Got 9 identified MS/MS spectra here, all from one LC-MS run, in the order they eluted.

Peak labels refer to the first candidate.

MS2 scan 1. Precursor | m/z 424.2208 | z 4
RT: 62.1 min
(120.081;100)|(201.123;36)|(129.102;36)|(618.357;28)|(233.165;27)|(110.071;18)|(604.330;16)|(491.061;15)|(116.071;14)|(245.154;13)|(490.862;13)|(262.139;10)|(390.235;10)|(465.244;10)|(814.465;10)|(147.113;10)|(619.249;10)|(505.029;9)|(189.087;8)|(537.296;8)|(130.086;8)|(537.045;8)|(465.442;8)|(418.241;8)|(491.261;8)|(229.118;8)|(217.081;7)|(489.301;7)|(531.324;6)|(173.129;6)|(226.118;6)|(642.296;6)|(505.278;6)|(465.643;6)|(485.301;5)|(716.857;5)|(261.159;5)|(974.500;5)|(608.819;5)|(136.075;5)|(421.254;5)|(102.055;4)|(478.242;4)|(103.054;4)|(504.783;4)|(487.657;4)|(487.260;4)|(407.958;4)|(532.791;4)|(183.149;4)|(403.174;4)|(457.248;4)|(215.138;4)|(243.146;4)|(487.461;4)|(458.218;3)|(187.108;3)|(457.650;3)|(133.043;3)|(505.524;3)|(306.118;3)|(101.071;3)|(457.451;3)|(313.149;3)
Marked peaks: 147.113 = y1, 262.139 = y2, 390.235 = y3, 489.301 = y4, 245.154 = y4²⁺, 604.330 = y5, 814.465 = y7, 974.500 = y8, 608.819 = y10²⁺, 716.857 = y12²⁺, 478.242 = y12³⁺, 261.159 = b2, 129.102 = y1-H2O, 130.086 = y1-NH3, 187.108 = y3-NH3²⁺, 243.146 = b2-H2O, 233.165 = a2, 403.174 = int(NKC(+57.02)), 102.055 = E immonium, 120.081 = F immonium, 133.043 = C(cam) immonium
Top candidate: FLSENKC(+57.02)PLDVKDK via the M+1 peak, probability 0.99
Monoisotopic mass: 1691.8553 Da; Source protein: Death-associated protein kinase 1 (DAPK1, P53355); Taxon: Homo sapiens

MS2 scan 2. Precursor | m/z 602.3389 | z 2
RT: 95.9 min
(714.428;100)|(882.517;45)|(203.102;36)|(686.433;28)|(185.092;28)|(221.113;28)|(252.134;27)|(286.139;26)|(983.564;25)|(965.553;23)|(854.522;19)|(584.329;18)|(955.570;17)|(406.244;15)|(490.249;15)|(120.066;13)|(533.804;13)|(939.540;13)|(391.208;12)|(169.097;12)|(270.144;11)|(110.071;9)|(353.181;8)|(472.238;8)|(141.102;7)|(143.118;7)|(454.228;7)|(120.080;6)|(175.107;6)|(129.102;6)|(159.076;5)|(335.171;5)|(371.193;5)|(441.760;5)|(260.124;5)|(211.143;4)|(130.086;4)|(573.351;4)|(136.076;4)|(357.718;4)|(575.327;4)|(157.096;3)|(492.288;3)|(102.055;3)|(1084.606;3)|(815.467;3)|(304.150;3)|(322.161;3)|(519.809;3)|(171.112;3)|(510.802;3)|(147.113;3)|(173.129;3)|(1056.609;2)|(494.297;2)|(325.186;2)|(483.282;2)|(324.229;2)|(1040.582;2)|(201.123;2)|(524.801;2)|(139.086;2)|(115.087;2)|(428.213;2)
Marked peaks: 120.066 = y1, 221.113 = y2, 322.161 = y3, 490.249 = y5, 1056.609 = y10, 391.208 = b3, 714.428 = b6, 357.718 = b6²⁺, 406.244 = b7²⁺, 882.517 = b8, 441.760 = b8²⁺, 983.564 = b9, 492.288 = b9²⁺, 1084.606 = b10, 102.055 = y1-H2O, 203.102 = y2-H2O, 304.150 = y3-H2O, 472.238 = y5-H2O, 965.553 = b9-H2O, 483.282 = b9-H2O²⁺, 533.804 = b10-H2O²⁺, 686.433 = a6, 854.522 = a8, 955.570 = a9, 141.102 = int(PA-CO), 169.097 = int(PA), 211.143 = int(PL), 252.134 = int(PAT-H2O), 270.144 = int(PAT), 324.229 = int(PLL), 371.193 = int(PATT), 120.080 = F immonium
Top candidate: FSRPLLPATTT, probability 0.99
Monoisotopic mass: 1202.6659 Da; Source protein: PH and SEC7 domain-containing protein 3 (PSD3, Q9NYI0); Taxon: Homo sapiens; Termini: one end was not made by the enzyme

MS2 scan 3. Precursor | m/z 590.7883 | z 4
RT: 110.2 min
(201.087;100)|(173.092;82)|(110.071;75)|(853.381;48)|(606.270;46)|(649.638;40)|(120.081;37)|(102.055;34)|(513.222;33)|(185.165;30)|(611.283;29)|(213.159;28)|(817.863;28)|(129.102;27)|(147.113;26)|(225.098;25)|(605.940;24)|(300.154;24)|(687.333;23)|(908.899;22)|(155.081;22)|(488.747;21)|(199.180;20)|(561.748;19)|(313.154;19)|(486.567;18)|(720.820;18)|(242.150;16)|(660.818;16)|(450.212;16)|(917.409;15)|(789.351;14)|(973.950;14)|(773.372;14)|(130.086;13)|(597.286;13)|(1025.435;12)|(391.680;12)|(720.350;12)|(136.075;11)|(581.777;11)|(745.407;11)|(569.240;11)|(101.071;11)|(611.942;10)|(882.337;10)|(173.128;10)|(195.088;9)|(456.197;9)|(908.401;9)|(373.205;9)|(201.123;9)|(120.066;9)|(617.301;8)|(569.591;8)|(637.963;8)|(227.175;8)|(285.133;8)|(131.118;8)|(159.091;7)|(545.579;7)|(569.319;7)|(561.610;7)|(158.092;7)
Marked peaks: 147.113 = y1, 488.747 = y8²⁺, 581.777 = y10²⁺, 720.820 = y12²⁺, 789.351 = y13²⁺, 817.863 = y14²⁺, 545.579 = y14³⁺, 853.381 = y15²⁺, 917.409 = y16²⁺, 611.942 = y16³⁺, 973.950 = y17²⁺, 649.638 = y17³⁺, 687.333 = y18³⁺, 720.350 = y19³⁺, 201.087 = b2, 300.154 = b3, 129.102 = y1-H2O, 130.086 = y1-NH3, 908.401 = y16-H2O²⁺, 908.899 = y16-NH3²⁺, 173.092 = a2, 185.165 = int(VL-CO), 195.088 = int(GH), 199.180 = int(LL-CO), 213.159 = int(VL), 227.175 = int(LL), 242.150 = int(LQ), 101.071 = Q immonium, 102.055 = E immonium, 110.071 = H immonium, 136.075 = Y immonium
Top candidate: AEVLLQAGHYDADAIREC(+57.02)AEK via the M+1 peak, probability 0.99
Monoisotopic mass: 2358.1274 Da; Source protein: Kalirin (KALRN, O60229); Taxon: Homo sapiens

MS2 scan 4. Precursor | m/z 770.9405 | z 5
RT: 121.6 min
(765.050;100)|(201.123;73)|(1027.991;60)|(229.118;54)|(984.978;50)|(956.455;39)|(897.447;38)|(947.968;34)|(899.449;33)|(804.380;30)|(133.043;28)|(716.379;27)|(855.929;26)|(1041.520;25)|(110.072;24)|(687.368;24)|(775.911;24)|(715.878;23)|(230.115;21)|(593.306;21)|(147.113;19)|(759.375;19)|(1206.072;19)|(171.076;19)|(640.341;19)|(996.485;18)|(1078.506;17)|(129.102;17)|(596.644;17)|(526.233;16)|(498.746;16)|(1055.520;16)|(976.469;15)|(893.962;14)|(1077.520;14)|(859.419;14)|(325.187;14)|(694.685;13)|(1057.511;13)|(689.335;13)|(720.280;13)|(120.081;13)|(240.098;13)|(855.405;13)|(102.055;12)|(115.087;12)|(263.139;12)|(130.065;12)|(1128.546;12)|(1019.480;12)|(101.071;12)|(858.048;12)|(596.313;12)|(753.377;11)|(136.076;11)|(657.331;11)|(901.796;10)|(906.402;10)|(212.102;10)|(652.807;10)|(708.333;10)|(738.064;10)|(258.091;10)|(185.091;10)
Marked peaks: 147.113 = y1, 593.306 = y5, 708.333 = y6, 855.405 = y7, 956.455 = y8, 1055.520 = y9, 897.447 = y16²⁺, 947.968 = y17²⁺, 1027.991 = y18²⁺, 1077.520 = y19²⁺, 1206.072 = y21²⁺, 804.380 = y21³⁺, 229.118 = b2, 720.280 = b11²⁺, 129.102 = y1-H2O, 1019.480 = y18-NH3²⁺, 201.123 = a2, 101.071 = Q immonium, 102.055 = E immonium, 110.072 = H immonium, 120.081 = F immonium, 133.043 = C(cam) immonium
Top candidate: VEETC(+57.02)GC(+57.02)RWTC(+57.02)PC(+57.02)VC(+57.02)TGSSTRHIVTFDGQNFK via the M+1 peak, probability 0.90
Monoisotopic mass: 3848.6586 Da; Source protein: von Willebrand factor (VWF, P04275); Taxon: Homo sapiens

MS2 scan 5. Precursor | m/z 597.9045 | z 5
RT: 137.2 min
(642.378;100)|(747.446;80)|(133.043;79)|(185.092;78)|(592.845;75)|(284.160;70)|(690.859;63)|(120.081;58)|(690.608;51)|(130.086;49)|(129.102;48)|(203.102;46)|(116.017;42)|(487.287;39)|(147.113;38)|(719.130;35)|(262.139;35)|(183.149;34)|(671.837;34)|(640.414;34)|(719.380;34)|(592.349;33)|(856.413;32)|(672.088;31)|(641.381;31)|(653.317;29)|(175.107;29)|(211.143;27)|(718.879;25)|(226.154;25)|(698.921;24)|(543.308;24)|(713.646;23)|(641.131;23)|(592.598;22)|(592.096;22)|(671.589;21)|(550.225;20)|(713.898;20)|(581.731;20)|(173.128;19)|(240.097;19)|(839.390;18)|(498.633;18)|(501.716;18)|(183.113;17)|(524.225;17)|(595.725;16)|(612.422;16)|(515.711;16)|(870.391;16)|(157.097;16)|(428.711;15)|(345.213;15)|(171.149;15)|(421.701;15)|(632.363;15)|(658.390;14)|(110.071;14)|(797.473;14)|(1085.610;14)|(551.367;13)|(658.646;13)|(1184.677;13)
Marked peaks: 147.113 = y1, 262.139 = y2, 487.287 = y4, 1085.610 = y9, 543.308 = y9²⁺, 1184.677 = y10, 592.845 = y10²⁺, 642.378 = y11²⁺, 698.921 = y12²⁺, 747.446 = y13²⁺, 498.633 = y13³⁺, 203.102 = b2, 129.102 = y1-H2O, 130.086 = y1-NH3, 185.092 = b2-H2O, 284.160 = b3-H2O, 175.107 = a2, 183.149 = int(PL-CO), 211.143 = int(PL), 226.154 = int(PK), 110.071 = H immonium, 120.081 = F immonium, 133.043 = C(cam) immonium
Top candidate: TTVPC(+57.02)VTHAGFC(+57.02)C(+57.02)PLVVTMRPIPKDK via the M+1 peak, probability 0.90
Monoisotopic mass: 2983.4904 Da; Source protein: D-glutamate cyclase, mitochondrial (DGLUCY, Q7Z3D6); Taxon: Homo sapiens

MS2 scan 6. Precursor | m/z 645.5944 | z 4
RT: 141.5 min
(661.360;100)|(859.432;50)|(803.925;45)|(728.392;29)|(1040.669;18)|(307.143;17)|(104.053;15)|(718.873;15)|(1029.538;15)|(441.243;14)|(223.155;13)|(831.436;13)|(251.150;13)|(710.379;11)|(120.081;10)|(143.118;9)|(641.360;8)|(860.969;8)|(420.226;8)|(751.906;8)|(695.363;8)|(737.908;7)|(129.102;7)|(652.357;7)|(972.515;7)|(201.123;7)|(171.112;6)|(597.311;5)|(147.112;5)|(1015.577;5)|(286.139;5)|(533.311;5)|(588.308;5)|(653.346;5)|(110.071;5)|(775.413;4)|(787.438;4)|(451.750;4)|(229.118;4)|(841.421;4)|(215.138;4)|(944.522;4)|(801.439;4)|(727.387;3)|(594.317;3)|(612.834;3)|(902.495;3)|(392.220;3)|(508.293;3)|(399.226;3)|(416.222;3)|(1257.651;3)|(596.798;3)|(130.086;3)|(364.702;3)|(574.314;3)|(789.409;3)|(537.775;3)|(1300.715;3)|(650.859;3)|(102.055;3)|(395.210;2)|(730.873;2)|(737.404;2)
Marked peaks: 147.112 = y1, 307.143 = y2, 420.226 = y3, 533.311 = y4, 727.387 = y6, 612.834 = y11²⁺, 661.360 = y12²⁺, 441.243 = y12³⁺, 718.873 = y13²⁺, 775.413 = y14²⁺, 803.925 = y15²⁺, 641.360 = b5, 728.392 = b6, 364.702 = b6²⁺, 859.432 = b7, 972.515 = b8, 1029.538 = b9, 1257.651 = b11, 129.102 = y1-H2O, 130.086 = y1-NH3, 653.346 = y5-NH3, 710.379 = b6-H2O, 841.421 = b7-H2O, 831.436 = a7, 944.522 = a8, 143.118 = int(IG-CO), 171.112 = int(IG), 201.123 = int(ID-CO), 223.155 = int(HL-CO), 229.118 = int(ID), 251.150 = int(HL), 286.139 = int(GID), 399.226 = int(IGID), 102.055 = E immonium, 104.053 = M immonium, 110.071 = H immonium
Top candidate: IRELESMIGIDPGNRGIGHLLC(+57.02)K via the M+1 peak, probability 0.99
Monoisotopic mass: 2577.3519 Da; Source protein: D-glutamate cyclase, mitochondrial (DGLUCY, Q7Z3D6); Taxon: Homo sapiens

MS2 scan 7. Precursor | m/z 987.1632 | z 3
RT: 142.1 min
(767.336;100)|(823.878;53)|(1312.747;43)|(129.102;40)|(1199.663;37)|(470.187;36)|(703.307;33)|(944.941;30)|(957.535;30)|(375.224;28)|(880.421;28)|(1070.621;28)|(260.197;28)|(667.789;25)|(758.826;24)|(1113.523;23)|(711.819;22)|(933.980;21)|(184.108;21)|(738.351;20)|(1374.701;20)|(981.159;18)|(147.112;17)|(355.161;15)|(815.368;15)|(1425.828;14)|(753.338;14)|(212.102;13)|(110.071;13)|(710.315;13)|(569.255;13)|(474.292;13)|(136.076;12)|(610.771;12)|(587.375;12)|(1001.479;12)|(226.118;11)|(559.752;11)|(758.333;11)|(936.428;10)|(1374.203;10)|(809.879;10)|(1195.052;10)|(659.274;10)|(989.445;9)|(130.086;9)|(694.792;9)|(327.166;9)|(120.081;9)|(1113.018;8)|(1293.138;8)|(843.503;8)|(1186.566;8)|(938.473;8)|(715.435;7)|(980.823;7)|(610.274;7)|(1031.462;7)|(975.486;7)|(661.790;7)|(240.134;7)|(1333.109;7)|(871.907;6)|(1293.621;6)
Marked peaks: 147.112 = y1, 260.197 = y2, 375.224 = y3, 474.292 = y4, 587.375 = y5, 715.435 = y6, 957.535 = y8, 1070.621 = y9, 1199.663 = y10, 1312.747 = y11, 1425.828 = y12, 1374.203 = y25²⁺, 212.102 = b2, 738.351 = b7, 989.445 = b10, 559.752 = b11²⁺, 610.274 = b12²⁺, 667.789 = b13²⁺, 703.307 = b14²⁺, 767.336 = b15²⁺, 823.878 = b16²⁺, 880.421 = b17²⁺, 944.941 = b18²⁺, 1001.479 = b19²⁺, 1186.566 = b22²⁺, 129.102 = y1-H2O, 130.086 = y1-NH3, 659.274 = b13-NH3²⁺, 694.792 = b14-NH3²⁺, 758.333 = b15-H2O²⁺, 758.826 = b15-NH3²⁺, 815.368 = b16-NH3²⁺, 871.907 = b17-NH3²⁺, 936.428 = b18-NH3²⁺, 1113.523 = b21-H2O²⁺, 184.108 = a2, 980.823 = parent-H2O³⁺, 981.159 = parent-NH3³⁺, 110.071 = H immonium, 610.771 = b12²⁺ iso1, 1374.701 = y25²⁺ iso1
Top candidate: NPPSARN(+0.98)GGHETDAQILELNQQLVDLK via the M+1 peak, probability 0.90
Monoisotopic mass: 2957.4843 Da; Source protein: Microtubule-associated protein RP/EB family member 3 (MAPRE3, Q9UPY8); Taxon: Homo sapiens

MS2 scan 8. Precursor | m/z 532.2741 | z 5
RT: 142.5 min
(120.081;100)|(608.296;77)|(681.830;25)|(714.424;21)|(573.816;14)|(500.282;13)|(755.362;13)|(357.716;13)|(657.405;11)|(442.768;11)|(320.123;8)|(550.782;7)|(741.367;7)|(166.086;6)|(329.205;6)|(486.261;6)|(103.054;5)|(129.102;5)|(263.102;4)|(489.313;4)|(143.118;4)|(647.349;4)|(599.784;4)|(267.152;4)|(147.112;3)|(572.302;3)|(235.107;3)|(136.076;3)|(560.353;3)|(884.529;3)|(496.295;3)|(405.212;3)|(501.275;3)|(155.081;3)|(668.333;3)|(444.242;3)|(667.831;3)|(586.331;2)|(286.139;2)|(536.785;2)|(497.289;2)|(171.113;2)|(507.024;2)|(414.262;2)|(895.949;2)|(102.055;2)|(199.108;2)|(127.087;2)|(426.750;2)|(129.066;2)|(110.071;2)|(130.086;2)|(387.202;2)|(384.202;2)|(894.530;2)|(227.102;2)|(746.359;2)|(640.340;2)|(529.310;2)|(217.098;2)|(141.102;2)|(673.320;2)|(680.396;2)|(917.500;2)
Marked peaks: 147.112 = y1, 489.313 = y4, 560.353 = y5, 657.405 = y6, 329.205 = y6²⁺, 714.424 = y7, 357.716 = y7²⁺, 414.262 = y8²⁺, 884.529 = y9, 442.768 = y9²⁺, 500.282 = y10²⁺, 573.816 = y11²⁺, 647.349 = y12²⁺, 486.261 = b8²⁺, 550.782 = b9²⁺, 608.296 = b10²⁺, 681.830 = b11²⁺, 755.362 = b12²⁺, 129.102 = y1-H2O, 130.086 = y1-NH3, 599.784 = b10-NH3²⁺, 673.320 = b11-NH3²⁺, 746.359 = b12-H2O²⁺, 127.087 = int(GP-CO), 143.118 = int(GL-CO), 155.081 = int(GP), 171.113 = int(GL), 235.107 = int(DF-CO), 263.102 = int(DF), 286.139 = int(DGL), 320.123 = int(FDG), 497.289 = int(SRRP), 102.055 = E immonium, 120.081 = F immonium
Top candidate: NSRRPVFNEDFFFDGLGPASVRK via the M+2 peak, probability 0.99
Monoisotopic mass: 2654.3354 Da; Source protein: C2 calcium-dependent domain-containing protein 4C (C2CD4C, Q8TF44); Taxon: Homo sapiens

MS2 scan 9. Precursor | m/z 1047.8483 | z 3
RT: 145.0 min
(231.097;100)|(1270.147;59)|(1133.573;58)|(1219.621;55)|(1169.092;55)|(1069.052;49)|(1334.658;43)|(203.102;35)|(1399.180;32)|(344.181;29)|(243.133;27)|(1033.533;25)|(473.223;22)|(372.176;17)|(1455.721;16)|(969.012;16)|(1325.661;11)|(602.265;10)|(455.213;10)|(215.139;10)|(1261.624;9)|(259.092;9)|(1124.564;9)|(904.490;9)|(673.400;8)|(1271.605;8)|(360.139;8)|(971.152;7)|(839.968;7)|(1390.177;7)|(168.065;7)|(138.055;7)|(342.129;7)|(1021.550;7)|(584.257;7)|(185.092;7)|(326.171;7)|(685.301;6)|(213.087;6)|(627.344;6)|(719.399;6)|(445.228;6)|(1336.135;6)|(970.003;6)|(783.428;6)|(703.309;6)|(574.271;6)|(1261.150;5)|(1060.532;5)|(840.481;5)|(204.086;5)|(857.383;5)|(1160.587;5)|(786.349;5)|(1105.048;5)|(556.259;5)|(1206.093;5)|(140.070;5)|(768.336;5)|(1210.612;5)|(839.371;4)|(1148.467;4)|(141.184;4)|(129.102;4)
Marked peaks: 673.400 = y5, 627.344 = y10²⁺, 719.399 = y12²⁺, 783.428 = y13²⁺, 839.968 = y14²⁺, 904.490 = y15²⁺, 969.012 = y16²⁺, 1033.533 = y17²⁺, 1069.052 = y18²⁺, 1133.573 = y19²⁺, 1169.092 = y20²⁺, 1219.621 = y21²⁺, 1270.147 = y22²⁺, 1334.658 = y23²⁺, 1399.180 = y24²⁺, 1455.721 = y25²⁺, 231.097 = b2, 344.181 = b3, 473.223 = b4, 602.265 = b5, 703.309 = b6, 129.102 = y1-H2O, 1060.532 = y18-NH3²⁺, 1124.564 = y19-H2O²⁺, 1160.587 = y20-NH3²⁺, 1210.612 = y21-H2O²⁺, 1261.624 = y22-NH3²⁺, 1325.661 = y23-H2O²⁺, 1390.177 = y24-H2O²⁺, 213.087 = b2-H2O, 326.171 = b3-H2O, 455.213 = b4-H2O, 584.257 = b5-H2O, 685.301 = b6-H2O, 786.349 = b7-H2O, 857.383 = b8-H2O, 203.102 = a2, 445.228 = a4, 574.271 = a5, 215.139 = int(LT), 243.133 = int(EL), 259.092 = int(EE), 342.129 = int(EET-H2O), 360.139 = int(EET), 372.176 = int(ELE)
Top candidate: TELEETTAEAEEEIQALTAHRDEIQRK via the M+1 peak, probability 0.99
Monoisotopic mass: 3139.5269 Da; Source protein: Citron Rho-interacting kinase (CIT, O14578); Taxon: Homo sapiens

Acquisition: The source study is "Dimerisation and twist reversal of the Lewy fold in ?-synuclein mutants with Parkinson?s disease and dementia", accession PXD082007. The sample derives from Homo sapiens. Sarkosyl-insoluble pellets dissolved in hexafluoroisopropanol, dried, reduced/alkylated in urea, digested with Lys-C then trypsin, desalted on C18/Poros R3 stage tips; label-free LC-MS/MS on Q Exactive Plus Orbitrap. Conditions of this sample: material: brain; extract: sarkosyl-insoluble fraction; method: label-free LC-MS/MS, Q Exactive Plus. Peptides were produced with trypsin as the protease. Fragmentation method: HCD.